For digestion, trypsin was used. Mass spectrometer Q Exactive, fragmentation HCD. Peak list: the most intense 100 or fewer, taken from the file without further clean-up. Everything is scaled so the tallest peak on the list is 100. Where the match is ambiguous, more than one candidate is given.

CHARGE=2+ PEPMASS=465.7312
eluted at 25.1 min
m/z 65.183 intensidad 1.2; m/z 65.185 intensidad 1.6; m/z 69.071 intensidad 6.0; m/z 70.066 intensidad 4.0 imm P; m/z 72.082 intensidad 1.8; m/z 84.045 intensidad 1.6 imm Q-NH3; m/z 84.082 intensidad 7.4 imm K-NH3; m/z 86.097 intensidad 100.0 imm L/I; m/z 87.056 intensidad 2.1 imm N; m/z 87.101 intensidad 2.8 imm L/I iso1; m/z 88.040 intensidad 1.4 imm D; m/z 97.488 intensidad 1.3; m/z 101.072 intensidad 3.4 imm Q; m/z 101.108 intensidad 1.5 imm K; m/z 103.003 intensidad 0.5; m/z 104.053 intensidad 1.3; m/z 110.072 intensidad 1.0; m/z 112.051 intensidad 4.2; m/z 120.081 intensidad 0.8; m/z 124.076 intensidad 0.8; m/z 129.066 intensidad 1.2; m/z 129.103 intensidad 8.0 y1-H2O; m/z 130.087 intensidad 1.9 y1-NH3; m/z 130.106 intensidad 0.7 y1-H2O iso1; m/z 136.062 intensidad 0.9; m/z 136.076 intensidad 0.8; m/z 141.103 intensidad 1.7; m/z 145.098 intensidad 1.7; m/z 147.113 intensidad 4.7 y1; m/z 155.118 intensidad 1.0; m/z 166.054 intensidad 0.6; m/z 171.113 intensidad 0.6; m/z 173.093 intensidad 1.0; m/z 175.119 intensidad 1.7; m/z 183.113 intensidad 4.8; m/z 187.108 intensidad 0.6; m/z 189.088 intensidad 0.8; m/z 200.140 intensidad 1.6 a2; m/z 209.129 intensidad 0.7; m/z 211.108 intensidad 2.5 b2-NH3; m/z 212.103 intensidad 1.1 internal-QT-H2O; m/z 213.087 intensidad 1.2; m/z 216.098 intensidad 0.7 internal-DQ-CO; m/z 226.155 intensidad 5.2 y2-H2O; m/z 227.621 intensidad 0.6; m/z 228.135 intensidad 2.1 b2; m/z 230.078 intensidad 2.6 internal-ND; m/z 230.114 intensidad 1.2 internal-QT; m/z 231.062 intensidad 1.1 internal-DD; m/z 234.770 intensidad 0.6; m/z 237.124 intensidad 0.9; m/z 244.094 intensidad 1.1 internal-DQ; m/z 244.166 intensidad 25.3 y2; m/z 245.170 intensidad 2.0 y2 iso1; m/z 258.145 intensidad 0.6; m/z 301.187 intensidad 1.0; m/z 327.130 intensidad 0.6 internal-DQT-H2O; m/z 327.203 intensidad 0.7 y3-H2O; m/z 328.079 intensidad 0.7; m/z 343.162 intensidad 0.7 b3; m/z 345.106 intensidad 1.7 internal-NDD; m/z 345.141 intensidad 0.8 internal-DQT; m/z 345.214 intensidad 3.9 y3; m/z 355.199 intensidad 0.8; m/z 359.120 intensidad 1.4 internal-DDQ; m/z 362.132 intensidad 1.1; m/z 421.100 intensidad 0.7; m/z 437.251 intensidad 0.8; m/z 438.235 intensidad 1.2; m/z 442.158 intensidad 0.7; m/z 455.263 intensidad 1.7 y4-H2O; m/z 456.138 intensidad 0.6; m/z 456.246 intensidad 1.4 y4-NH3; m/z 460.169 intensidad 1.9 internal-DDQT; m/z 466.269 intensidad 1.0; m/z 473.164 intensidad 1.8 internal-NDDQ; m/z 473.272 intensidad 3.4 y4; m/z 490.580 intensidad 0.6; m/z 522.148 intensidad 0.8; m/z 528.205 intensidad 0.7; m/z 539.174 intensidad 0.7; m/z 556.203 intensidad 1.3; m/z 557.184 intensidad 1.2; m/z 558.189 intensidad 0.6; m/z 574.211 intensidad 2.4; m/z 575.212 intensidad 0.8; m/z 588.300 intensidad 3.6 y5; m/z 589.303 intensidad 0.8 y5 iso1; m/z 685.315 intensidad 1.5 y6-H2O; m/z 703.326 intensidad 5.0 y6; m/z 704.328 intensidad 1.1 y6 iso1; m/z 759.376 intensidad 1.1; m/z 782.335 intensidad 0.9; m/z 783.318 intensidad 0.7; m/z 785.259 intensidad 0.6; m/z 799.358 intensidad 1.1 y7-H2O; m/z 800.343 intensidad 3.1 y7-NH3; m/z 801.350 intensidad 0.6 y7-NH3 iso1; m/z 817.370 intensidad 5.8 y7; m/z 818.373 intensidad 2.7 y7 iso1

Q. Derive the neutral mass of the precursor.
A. The expression (m/z − 1.00728) × 2 evaluates to 929.448 Da.

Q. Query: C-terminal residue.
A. Lysine, written K.

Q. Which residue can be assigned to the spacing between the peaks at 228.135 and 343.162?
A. A gap of 115.027 fits aspartate (D), residue mass 115.027.

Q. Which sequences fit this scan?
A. {"INDDQTPK": 0.99}

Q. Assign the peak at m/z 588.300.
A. The peak at m/z 588.300 is assigned to y5, which represents the last 5 residues (DQTPK), charge 1+.